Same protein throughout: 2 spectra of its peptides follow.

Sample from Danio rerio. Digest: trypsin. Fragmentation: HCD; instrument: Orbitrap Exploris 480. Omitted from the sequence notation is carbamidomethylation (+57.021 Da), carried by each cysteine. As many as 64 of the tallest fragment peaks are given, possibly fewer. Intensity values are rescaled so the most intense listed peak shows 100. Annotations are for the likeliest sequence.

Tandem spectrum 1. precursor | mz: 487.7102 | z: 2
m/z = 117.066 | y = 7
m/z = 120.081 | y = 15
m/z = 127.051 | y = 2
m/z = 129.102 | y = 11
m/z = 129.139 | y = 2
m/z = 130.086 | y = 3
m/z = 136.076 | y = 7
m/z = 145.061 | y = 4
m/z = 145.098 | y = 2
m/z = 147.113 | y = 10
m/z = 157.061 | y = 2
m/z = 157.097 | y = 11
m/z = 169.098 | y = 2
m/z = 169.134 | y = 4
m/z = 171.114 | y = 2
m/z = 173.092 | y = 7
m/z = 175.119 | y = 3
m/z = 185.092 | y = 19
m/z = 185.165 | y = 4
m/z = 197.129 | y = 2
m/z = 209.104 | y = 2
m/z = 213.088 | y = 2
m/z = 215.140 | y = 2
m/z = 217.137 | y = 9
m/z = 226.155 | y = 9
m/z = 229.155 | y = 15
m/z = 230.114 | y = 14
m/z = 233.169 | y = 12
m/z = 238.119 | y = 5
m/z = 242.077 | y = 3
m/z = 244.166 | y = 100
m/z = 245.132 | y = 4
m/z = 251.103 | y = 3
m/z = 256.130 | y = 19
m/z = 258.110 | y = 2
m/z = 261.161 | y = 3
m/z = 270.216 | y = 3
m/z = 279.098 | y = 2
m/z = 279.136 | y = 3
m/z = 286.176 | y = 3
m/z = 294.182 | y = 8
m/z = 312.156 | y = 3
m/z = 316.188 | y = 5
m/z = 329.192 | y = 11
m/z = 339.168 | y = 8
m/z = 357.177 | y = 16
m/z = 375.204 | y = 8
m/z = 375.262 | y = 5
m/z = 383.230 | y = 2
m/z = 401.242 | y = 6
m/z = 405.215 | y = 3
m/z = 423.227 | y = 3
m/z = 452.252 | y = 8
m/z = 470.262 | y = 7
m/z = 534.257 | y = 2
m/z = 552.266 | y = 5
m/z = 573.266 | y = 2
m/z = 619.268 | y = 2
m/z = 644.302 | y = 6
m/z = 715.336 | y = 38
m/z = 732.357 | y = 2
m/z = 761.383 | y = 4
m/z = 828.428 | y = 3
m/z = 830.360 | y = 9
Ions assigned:
* 117.07 = a2
* 120.08 = immonium F
* 127.05 = b2-H2O
* 129.10 = y1-H2O
* 130.09 = y1-NH3
* 136.08 = immonium Y
* 145.06 = b2
* 147.11 = y1
* 242.08 = b3-H2O
* 294.18 = y2
* 405.22 = y3-H2O
* 423.23 = y3
* 534.26 = y4-H2O
* 552.27 = y4
* 715.34 = y5
* 830.36 = y6
Candidate: GSDYEEFK [99%]

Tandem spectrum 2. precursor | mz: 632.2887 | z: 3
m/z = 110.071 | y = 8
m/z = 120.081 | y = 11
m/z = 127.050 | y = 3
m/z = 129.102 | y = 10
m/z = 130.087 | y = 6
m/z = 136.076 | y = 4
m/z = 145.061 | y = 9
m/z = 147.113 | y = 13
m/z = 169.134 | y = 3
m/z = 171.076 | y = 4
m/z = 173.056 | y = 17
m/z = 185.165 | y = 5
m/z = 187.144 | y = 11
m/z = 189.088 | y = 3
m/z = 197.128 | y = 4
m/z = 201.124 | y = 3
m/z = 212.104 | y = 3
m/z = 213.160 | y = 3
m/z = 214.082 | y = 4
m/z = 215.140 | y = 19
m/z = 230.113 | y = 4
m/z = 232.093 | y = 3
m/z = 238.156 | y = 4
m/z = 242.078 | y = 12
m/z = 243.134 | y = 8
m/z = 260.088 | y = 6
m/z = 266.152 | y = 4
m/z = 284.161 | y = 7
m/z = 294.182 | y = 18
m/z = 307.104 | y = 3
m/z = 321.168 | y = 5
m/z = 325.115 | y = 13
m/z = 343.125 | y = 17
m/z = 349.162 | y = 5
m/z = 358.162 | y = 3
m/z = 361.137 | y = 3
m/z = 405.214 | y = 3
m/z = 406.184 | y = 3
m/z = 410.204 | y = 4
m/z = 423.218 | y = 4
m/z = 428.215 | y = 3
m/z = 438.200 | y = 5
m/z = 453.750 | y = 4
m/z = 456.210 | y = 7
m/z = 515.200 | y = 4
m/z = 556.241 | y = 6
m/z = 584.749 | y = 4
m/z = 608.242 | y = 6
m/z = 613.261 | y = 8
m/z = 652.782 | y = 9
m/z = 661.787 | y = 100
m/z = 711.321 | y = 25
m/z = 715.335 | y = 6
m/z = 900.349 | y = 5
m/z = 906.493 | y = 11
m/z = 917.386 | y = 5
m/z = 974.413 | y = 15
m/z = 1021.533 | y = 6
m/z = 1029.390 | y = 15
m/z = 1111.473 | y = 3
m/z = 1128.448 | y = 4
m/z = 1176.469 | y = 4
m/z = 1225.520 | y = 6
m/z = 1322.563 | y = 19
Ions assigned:
* 110.07 = immonium H
* 120.08 = immonium F
* 129.10 = y1-H2O
* 130.09 = y1-NH3
* 136.08 = immonium Y
* 145.06 = a2
* 147.11 = y1
* 169.13 = internal VP-CO
* 171.08 = internal ST-H2O
* 173.06 = b2
* 185.17 = internal IV-CO
* 187.14 = internal TI-CO
* 189.09 = internal ST
* 197.13 = internal VP
* 212.10 = internal PGG
* 213.16 = internal IV
* 215.14 = internal TI
* 232.09 = a3
* 242.08 = b3-H2O
* 260.09 = b3
* 294.18 = y2
* 343.13 = b4-H2O
* 349.16 = y5-H2O^2+
* 361.14 = b4
* 405.21 = y3-H2O
* 406.18 = internal PGGHG
* 456.21 = b5-H2O
* 556.24 = y9^2+
* 584.75 = y10^2+
* 613.26 = y11^2+
* 652.78 = y12-H2O^2+
* 661.79 = y12^2+
* 711.32 = y13^2+
* 715.34 = y5
* 917.39 = y7
* 974.41 = y8
* 1111.47 = y9
* 1225.52 = y11
* 1322.56 = y12
Candidate: DGSTIVPGGHGSDYEEFK [99%]

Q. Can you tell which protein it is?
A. Coactosin-like protein (cotl1, Q6PFT7).

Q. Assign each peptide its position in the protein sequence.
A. DGSTIVPGGHGSDYEEFK (32-49), GSDYEEFK (42-49).

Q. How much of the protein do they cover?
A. In residues: 18 of 142, or 13%.